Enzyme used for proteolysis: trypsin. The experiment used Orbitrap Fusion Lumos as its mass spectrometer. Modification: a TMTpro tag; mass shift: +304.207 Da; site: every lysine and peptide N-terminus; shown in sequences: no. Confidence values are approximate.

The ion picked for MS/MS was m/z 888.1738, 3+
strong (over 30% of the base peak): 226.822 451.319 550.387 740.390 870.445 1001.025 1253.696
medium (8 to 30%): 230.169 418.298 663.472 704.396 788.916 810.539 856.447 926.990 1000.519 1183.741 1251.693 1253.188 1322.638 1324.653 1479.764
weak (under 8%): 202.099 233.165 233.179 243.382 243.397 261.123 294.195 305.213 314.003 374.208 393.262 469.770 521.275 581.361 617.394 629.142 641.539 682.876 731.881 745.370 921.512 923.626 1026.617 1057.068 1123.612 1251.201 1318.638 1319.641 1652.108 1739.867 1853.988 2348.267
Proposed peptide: LYSNRPTVEDPYIFIVK (99%)
PTMs: only the fixed ones
Molecular formula: C113[13C]14H198N24[15N]4O33
Calculated monoisotopic mass: 2661.5027 Da
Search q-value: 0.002
Organism: Bdellovibrio bacteriovorus
Precursor neutral mass: 2661.500 Da
Peptide ends: one end was not made by the enzyme
Order taken from the database: S3-R5, P6-E9
Peak identities: y1 451.319 | y2 550.387 | y3 663.472 | y4 810.539 | y5 923.626 | y7 1183.741 | b1 418.298 | b2 581.361 | b5(2+) 469.770 | b9(2+) 682.876 | b10 1479.764 | b10(2+) 740.390 | b11(2+) 788.916 | b12(2+) 870.445 | b13(2+) 926.990 | b14(2+) 1000.519 | b15(2+) 1057.068 | b5-NH3 921.512 | b10-NH3(2+) 731.881 | PY internal 261.123 | PYI internal 374.208 | PYIF internal 521.275 | intact tag 305.213 | b14(2+)+i 1001.025